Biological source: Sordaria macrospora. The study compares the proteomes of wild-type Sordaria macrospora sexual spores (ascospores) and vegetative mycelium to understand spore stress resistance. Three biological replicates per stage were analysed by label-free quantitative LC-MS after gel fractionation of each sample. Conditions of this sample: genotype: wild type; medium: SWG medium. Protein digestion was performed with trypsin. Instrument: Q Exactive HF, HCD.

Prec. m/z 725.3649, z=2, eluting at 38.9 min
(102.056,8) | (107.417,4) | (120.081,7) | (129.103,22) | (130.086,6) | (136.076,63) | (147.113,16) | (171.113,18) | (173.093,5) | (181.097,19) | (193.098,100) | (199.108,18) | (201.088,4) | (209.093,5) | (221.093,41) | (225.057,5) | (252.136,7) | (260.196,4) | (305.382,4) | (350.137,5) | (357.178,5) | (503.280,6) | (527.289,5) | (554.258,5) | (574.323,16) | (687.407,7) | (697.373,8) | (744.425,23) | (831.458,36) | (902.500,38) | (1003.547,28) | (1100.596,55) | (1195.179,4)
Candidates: {"GYEPTASGLAD[Carbamidomethyl]ALK": 0.75}
Neutral mass: 1448.715 Da
Ions assigned:
(102.056,8) immonium E | (107.417,4) n/a | (120.081,7) n/a | (129.103,22) y1-H2O | (130.086,6) y1-NH3 | (136.076,63) immonium Y | (147.113,16) y1 | (171.113,18) GL internal | (173.093,5) TA internal | (181.097,19) PT-H2O internal | (193.098,100) a2 | (199.108,18) PT internal | (201.088,4) n/a | (209.093,5) n/a | (221.093,41) b2 | (225.057,5) n/a | (252.136,7) n/a | (260.196,4) y2 | (305.382,4) n/a | (350.137,5) b3 | (357.178,5) LAD[Carbamidomethyl] internal | (503.280,6) y4 | (527.289,5) n/a | (554.258,5) n/a | (574.323,16) y5 | (687.407,7) y6 | (697.373,8) n/a | (744.425,23) y7 | (831.458,36) y8 | (902.500,38) y9 | (1003.547,28) y10 | (1100.596,55) y11 | (1195.179,4) n/a